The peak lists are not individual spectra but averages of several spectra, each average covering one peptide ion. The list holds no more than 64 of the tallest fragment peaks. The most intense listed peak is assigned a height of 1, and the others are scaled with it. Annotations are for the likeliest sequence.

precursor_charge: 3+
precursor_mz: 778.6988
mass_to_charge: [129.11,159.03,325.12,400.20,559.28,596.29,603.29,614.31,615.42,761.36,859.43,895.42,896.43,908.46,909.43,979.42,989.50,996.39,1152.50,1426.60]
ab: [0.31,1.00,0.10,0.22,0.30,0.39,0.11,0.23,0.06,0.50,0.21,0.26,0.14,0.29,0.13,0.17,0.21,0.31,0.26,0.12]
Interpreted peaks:
559.28 y5
761.36 y7
908.46 y8
1152.50 y10
895.42 b8
996.39 b9
1426.60 b12
129.11 y1-H2O
979.42 b9-NH3
159.03 immonium W
896.43 b8 isotope
909.43 y8 isotope
Leading candidate: DAC[Carbamidomethyl]VHVVNTWDEFTTALNNK (prob. 0.90)
Mods: carbamidomethylation on C3; Molecular formula: C101H152N28O34S; Calculated mass: 2333.0746 Da; Backbone bonds with an ion: 6 of 19

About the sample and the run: This one is from Zea mays. The technique used to fragment the peptides was HCD. Fragment m/z values are accurate only to about 0.5.